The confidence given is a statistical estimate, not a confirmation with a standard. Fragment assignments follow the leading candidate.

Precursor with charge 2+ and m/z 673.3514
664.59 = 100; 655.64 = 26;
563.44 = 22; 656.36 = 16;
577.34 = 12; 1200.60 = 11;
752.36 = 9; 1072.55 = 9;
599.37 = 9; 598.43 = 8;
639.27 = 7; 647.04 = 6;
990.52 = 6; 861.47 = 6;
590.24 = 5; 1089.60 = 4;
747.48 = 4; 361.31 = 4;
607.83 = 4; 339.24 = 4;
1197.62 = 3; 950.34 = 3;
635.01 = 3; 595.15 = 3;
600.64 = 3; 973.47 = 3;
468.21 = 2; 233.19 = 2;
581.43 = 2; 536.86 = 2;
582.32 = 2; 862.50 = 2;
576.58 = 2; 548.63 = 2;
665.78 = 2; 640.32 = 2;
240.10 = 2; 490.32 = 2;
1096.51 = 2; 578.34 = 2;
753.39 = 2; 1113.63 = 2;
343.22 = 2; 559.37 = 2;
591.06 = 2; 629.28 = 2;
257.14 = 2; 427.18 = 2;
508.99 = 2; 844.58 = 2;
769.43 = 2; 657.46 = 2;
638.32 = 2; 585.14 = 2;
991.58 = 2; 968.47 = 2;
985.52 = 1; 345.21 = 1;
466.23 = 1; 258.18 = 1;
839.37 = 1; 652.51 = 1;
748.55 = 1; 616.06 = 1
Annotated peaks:
233.19: y2
361.31: y3
577.34: y5
747.48: y7
861.47: y8
990.52: y9
1089.60: y10
599.37: b5
656.36: b6
769.43: b7
985.52: b9
1113.63: b10
607.83: b11++
973.47: y9-NH3
1072.55: y10-NH3
1200.60: y11-NH3
339.24: b3-NH3
468.21: b4-NH3
581.43: b5-H2O
639.27: b6-NH3
752.36: b7-NH3
1197.62: b11-NH3
664.59: parent-H2O++
578.34: y5 isotope
640.32: b6-NH3 isotope
657.46: b6 isotope
748.55: y7 isotope
753.39: b7-NH3 isotope
862.50: y8 isotope
991.58: y9 isotope
Peptide call: QQVENGLSEKTL
Match confidence: confident
Modifications: none
Calculated monoisotopic mass: 1344.6885 Da
From protein: Plasma serine protease inhibitor (SERPINA5, P05154)
Protein positions: 276-287
Organism: Homo sapiens
Residues the ladder does not order: S8-E9

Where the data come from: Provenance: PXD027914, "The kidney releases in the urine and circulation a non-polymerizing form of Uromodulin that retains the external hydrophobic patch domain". The sample analysed here came from Homo sapiens. The sample: method: Orbitrap Fusion Lumos, chymotrypsin digest, CID. Peptides were produced with chymotrypsin as the protease. Spectra were acquired by CID fragmentation. MS2 resolution: low (0.5 m/z tolerance).